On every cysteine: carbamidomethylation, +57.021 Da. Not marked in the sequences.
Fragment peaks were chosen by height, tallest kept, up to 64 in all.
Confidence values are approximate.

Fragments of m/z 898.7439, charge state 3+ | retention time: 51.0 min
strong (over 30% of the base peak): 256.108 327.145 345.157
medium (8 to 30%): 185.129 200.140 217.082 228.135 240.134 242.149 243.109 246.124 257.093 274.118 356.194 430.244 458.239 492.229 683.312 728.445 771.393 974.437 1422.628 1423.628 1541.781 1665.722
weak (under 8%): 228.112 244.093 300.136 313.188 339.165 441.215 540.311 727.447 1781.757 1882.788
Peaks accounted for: 492.229 -> y4, 683.312 -> y12²⁺, 1422.628 -> y13 +G, 1665.722 -> y15 +QD, 274.118 -> b2 +WS, 345.157 -> b3 +A, 458.239 -> b4 +L, 217.082 -> y2-H2O, 256.108 -> b2-H2O, 327.145 -> b3-H2O, 246.124 -> a2, 430.244 -> a4, 185.129 -> AL internal, 200.140 -> NI-CO internal, 228.135 -> NI internal, 242.149 -> LQ internal, 243.109 -> QN internal, 244.093 -> DQ internal, 313.188 -> ALQ internal, 356.194 -> LQN internal, 1423.628 -> y13 isotope
Proposed sequence: WSALQNITDQDGTEESRAAEKEES (90%)
Molecular formula: C110H172N32O47
Monoisotopic mass: 2693.2053 Da
Precursor mass error: +1.7 ppm
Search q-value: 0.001
Precursor neutral mass: 2693.210 Da
Order not fixed by the main ion series: W1-S2, Q5-D9, Q10-D11, T13-E20, K21-S24

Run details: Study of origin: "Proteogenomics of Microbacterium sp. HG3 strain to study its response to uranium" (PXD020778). Sampled organism(s): Microbacterium sp. Conditions of this sample: strain: HG3. The proteins had been digested by trypsin. Measurements were performed with Q Exactive HF as the instrument.